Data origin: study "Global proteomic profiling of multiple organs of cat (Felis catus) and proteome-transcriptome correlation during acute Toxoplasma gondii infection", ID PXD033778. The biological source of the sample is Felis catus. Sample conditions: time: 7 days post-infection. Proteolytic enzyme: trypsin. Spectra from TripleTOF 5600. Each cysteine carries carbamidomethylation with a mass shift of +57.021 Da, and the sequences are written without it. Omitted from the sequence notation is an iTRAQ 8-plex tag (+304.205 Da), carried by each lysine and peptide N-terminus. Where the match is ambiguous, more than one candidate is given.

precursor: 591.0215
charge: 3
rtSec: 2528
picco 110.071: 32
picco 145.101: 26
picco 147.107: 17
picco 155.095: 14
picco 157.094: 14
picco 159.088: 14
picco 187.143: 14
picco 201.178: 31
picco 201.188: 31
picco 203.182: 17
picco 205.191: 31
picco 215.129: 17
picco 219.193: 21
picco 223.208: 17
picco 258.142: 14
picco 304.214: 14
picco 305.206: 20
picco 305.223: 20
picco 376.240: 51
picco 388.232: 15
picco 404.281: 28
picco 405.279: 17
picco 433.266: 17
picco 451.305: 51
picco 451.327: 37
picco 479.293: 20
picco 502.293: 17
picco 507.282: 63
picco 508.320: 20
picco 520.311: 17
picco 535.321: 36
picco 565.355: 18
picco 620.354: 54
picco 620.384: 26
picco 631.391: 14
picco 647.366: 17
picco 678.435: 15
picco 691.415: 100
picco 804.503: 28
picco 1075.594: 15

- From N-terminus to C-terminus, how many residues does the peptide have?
  Residue count: 11.

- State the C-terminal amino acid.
  K, that is, lysine.

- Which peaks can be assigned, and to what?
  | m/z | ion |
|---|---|
| 451.327 | y1 +K |
| 565.355 | y2 +N |
| 678.435 | y3 +L |
| 507.282 | b2 +AM |
| 620.384 | b3 +L |
| 691.415 | b4 +A |
| 804.503 | b5 +L |
| 1075.594 | b8-H2O |
| 479.293 | a2 |

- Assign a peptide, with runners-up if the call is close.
  AMLALTSTLNK, 98%

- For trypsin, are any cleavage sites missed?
  Zero missed sites.

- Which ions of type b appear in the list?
  b2, b3, b4 and b5.

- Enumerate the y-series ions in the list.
  y1, y2 and y3.